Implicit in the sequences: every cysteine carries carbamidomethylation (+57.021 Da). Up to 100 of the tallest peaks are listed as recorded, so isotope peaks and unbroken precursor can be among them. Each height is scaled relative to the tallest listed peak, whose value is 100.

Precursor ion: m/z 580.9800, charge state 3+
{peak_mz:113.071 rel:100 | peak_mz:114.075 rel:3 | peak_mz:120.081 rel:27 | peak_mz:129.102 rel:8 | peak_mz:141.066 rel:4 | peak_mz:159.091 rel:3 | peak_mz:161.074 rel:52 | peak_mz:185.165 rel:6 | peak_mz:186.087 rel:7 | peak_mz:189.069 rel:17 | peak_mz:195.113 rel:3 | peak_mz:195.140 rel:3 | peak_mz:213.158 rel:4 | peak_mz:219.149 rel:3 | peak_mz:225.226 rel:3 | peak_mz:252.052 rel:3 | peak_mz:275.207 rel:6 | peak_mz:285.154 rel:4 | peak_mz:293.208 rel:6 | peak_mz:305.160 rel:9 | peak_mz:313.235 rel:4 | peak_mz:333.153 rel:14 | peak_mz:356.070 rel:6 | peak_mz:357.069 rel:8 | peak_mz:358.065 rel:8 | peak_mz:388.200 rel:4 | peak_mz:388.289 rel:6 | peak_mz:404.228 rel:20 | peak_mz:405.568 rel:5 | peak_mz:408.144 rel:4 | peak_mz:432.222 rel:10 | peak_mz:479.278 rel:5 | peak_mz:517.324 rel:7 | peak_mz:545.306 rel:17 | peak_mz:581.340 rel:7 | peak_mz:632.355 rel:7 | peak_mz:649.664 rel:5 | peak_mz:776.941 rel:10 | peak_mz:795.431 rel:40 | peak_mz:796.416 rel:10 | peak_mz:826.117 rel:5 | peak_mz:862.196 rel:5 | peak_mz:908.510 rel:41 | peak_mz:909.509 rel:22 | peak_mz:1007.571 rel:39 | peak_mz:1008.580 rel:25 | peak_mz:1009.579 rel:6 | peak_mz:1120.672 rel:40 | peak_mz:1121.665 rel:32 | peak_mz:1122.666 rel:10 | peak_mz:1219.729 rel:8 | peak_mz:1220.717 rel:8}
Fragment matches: 908.51 [y7] | 1120.67 [y9] | 795.43 [y6] | 1007.57 [y8] | 120.08 [immonium F] | 1008.58 [y8 iso1] | 909.51 [y7 iso1] | 333.15 [internal GGAF] | 1219.73 [y10] | 129.10 [y1-H2O] | 517.32 [y4] | 186.09 [internal GGA] | 632.36 [y5] | 1009.58 [y8 iso2] | 388.29 [y3] | 275.21 [y2]
Sequences that fit: {"[+42.0106]-M[+15.9949]GGAFVLVLYDEIKK": 0.40, "[+42.0106]-M[+15.9949]GGAFVLVLYDELKK": 0.40, "GMGGAFVLVLYDEIKK via the M+1 peak": 0.15}

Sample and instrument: The origin of the sample is Homo sapiens. Precursors were fragmented using HCD.